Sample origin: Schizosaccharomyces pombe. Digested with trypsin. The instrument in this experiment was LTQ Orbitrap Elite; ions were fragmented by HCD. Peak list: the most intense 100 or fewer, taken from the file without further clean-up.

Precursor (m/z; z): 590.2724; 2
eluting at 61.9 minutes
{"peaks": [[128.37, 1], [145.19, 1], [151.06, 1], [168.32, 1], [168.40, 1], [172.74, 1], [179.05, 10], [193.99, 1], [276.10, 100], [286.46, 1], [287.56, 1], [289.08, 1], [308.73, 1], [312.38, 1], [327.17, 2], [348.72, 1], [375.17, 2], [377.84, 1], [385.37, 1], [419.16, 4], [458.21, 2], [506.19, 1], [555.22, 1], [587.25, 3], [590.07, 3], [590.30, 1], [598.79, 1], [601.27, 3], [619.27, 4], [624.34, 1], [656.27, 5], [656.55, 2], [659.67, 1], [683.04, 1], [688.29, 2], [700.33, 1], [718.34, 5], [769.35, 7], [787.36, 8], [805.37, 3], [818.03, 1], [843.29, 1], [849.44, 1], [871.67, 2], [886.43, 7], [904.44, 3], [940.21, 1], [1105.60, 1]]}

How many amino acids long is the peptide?
11 residues in total.

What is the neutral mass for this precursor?
1178.530 Da [(m/z − 1.00728) × 2].

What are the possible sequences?
  TGMESLVSVPC[Carbamidomethyl]: 99%

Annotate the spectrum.
276.10 (y_2), 179.05 (y_1), 787.36 (b_8-H2O), 886.43 (b_9-H2O), 718.34 (b_7), 619.27 (b_6), 419.16 (b_4), 904.44 (b_9), 805.37 (b_8), 375.17 (y_3), 700.33 (b_7-H2O), 506.19 (b_5)

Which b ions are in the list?
b4, b5, b6, b7, b8 and b9.